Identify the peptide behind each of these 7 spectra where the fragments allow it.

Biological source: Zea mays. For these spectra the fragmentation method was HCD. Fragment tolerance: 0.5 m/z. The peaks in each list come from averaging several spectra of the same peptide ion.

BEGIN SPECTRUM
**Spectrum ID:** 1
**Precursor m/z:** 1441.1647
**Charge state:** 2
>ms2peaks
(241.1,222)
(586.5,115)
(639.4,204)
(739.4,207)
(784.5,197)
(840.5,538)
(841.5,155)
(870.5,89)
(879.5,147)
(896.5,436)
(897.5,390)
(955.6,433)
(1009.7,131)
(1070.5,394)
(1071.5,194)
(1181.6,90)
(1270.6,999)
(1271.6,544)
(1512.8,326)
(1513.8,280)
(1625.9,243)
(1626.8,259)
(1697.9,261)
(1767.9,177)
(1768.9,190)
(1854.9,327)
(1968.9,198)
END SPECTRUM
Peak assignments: 739.4 -> y6; 840.5 -> y7; 955.6 -> y8; 1070.5 -> y9; 1270.6 -> y11; 1512.8 -> y13; 1625.9 -> y14; 1767.9 -> y16; 1854.9 -> y17; 1181.6 -> y10-H2O; 241.1 -> b2-H2O; 784.5 -> b7-NH3; 896.5 -> b8-H2O; 1009.7 -> b9-H2O; 841.5 -> y7+i; 1071.5 -> y9+i; 1271.6 -> y11+i; 1513.8 -> y13+i; 1626.8 -> y14+i; 1768.9 -> y16+i
Leading candidate: EEQSQAQILSAALEIAEDDTQDFDSK
Confidence: high
Chemical formula: C120H189N31O51 | Matched intensity: 82% | Bond coverage: 9 of 25 | Order not fixed by the main ion series: E1-L9, E14-I15, A16-E17, Q21-K26

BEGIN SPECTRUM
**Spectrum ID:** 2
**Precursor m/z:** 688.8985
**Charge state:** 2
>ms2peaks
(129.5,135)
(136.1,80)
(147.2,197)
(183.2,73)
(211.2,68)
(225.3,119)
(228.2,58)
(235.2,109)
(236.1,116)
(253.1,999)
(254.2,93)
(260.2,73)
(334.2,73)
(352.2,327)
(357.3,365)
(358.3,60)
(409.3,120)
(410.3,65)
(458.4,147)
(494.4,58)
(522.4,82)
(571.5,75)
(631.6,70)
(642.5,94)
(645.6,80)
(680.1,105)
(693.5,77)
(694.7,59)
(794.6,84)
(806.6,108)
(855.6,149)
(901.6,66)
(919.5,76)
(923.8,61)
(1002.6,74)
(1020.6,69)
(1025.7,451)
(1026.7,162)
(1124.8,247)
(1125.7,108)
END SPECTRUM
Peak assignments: 147.2 -> y1; 260.2 -> y2; 357.3 -> y3; 458.4 -> y4; 571.5 -> y5; 855.6 -> y8; 1025.7 -> y10; 1124.8 -> y11; 631.6 -> y12^2; 253.1 -> b2; 352.2 -> b3; 409.3 -> b4; 522.4 -> b5; 693.5 -> b7; 806.6 -> b8; 919.5 -> b9; 1020.6 -> b10; 235.2 -> b2-H2O; 236.1 -> b2-NH3; 334.2 -> b3-H2O; 901.6 -> b9-H2O; 1002.6 -> b10-H2O; 225.3 -> a2; 494.4 -> a5; 680.1 -> parent-H2O^2; 358.3 -> y3+i; 1026.7 -> y10+i; 1125.7 -> y11+i
Leading candidate: DHVGINGILTPLK
Confidence: very high
Chemical formula: C62H105N17O18 | Matched intensity: 83% | Bond coverage: 11 of 12 | Order not fixed by the main ion series: N6-G7

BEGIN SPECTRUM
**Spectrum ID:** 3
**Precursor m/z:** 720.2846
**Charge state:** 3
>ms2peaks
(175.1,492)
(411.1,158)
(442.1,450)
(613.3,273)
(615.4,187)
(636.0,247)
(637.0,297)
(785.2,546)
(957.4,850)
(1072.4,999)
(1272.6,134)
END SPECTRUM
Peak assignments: 175.1 -> y1; 613.3 -> y5; 785.2 -> y7; 957.4 -> y9; 1072.4 -> y10; 636.0 -> y12^2; 442.1 -> b5-H2O
Leading candidate: EGSDADPESAQN[Deamidated]GDDGTHAER
Confidence: high
Chemical formula: C82H123N27O42 | Matched intensity: 83% | Bond coverage: 6 of 20 | Order not fixed by the main ion series: E1-S9, A10-Q11, G13-D14, D15-G16, T17-E20

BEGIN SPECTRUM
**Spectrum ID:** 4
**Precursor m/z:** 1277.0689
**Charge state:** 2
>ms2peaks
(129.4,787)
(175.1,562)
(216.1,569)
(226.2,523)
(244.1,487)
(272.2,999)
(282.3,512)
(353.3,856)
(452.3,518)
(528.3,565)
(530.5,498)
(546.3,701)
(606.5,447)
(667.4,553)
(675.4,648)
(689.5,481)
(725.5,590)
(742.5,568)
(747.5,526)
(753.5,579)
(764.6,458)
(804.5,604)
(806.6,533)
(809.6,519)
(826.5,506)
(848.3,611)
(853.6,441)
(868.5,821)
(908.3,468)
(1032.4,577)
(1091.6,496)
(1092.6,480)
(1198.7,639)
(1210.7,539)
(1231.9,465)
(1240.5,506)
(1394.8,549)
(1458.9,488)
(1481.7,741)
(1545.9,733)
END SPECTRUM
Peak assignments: 606.5 -> y5; 753.5 -> y6; 868.5 -> y7; 1210.7 -> y10; 1458.9 -> y12; 1545.9 -> y13; 546.3 -> b5; 764.6 -> b7; 528.3 -> b5-H2O; 675.4 -> b6-H2O; 175.1 -> a2
Leading candidate: DSQNTFAMLSTFNEVDM[Oxidation]TNLMK
Confidence: moderate
Could also be: DSQNTFAMLSTFNEVDMTNLM[Oxidation]K - very low
Same sequence; the site is what is uncertain.

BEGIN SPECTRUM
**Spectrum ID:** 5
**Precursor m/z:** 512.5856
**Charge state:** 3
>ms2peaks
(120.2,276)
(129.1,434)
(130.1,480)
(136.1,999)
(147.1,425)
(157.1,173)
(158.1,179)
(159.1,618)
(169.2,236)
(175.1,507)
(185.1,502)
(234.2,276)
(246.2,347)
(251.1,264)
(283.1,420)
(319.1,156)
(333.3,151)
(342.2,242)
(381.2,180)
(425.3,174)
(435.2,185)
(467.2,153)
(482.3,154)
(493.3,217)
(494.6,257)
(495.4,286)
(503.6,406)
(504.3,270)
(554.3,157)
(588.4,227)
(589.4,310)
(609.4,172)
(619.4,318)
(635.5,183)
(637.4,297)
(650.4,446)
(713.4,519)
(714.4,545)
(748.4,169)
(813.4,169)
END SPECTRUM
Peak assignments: 147.1 -> y1; 234.2 -> y2; 333.3 -> y3; 493.3 -> y4; 713.4 -> y6; 342.2 -> b3; 637.4 -> b6; 319.1 -> b6^2; 129.1 -> y1-H2O; 130.1 -> y1-NH3; 169.2 -> b2-NH3; 158.1 -> a2; 136.1 -> imm. Y; 159.1 -> imm. W
Leading candidate: ANRPPTWGYC[Carbamidomethyl]VSK
Confidence: very high
Chemical formula: C68H102N20O19S | Matched intensity: 42% | Bond coverage: 7 of 12 | Order not fixed by the main ion series: A1-R3, P4-T6, G8-Y9

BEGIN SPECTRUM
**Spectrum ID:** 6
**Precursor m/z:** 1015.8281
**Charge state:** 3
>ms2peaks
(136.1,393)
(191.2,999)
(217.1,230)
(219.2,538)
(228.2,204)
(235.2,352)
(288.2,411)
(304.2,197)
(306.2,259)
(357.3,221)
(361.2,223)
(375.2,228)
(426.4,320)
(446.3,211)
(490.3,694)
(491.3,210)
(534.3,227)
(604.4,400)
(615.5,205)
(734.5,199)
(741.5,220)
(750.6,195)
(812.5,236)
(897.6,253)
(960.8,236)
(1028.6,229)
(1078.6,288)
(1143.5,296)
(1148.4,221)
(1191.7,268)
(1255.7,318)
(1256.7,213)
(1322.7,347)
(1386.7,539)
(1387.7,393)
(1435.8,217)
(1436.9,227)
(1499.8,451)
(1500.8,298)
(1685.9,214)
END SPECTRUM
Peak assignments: 490.3 -> y4; 604.4 -> y5; 741.5 -> y6; 812.5 -> y7; 1028.6 -> y9; 1255.7 -> y11; 1386.7 -> y12; 1499.8 -> y13; 750.6 -> y13^2; 1685.9 -> y15; 960.8 -> y17^2; 1148.4 -> y20^2; 219.2 -> b2; 306.2 -> b3; 228.2 -> y2-H2O; 288.2 -> b3-H2O; 446.3 -> b5-H2O; 191.2 -> a2; 375.2 -> b4-H2O or y3-H2O; 136.1 -> imm. Y; 491.3 -> y4+i; 1256.7 -> y11+i; 1387.7 -> y12+i; 1500.8 -> y13+i
Leading candidate: AFSSADTAYVLAYSVIMLNTDAHNPM[Oxidation]VK
Confidence: high
Chemical formula: C135H209N33O43S2 | Matched intensity: 67% | Bond coverage: 13 of 27 | Order not fixed by the main ion series: A1-F2, S4-A8, Y9-L11, A12-Y13, S14-V15, L18-N19, T20-D21, P25-K28

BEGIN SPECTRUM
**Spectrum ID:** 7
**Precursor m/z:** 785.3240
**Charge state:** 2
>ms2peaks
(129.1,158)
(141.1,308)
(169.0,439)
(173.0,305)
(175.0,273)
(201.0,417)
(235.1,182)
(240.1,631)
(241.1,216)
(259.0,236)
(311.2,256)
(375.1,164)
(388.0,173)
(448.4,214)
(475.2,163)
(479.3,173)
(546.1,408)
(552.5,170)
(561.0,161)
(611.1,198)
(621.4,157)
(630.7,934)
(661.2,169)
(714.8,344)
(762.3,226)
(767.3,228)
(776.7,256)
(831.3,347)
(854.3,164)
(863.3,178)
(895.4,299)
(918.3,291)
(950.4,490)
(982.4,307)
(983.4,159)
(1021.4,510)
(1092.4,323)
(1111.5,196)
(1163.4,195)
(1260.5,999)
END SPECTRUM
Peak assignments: 175.0 -> y1; 375.1 -> y3; 895.4 -> y7; 448.4 -> y7^2; 982.4 -> y8; 1111.5 -> y9; 201.0 -> b2; 173.0 -> a2; 983.4 -> y8+i
Leading candidate: AEEEESPM[Oxidation]M[Oxidation]ETVR
Confidence: very high
Chemical formula: C61H100N16O28S2 | Matched intensity: 19% | Bond coverage: 6 of 12 | Order not fixed by the main ion series: A1-E2, P7-E10, T11-V12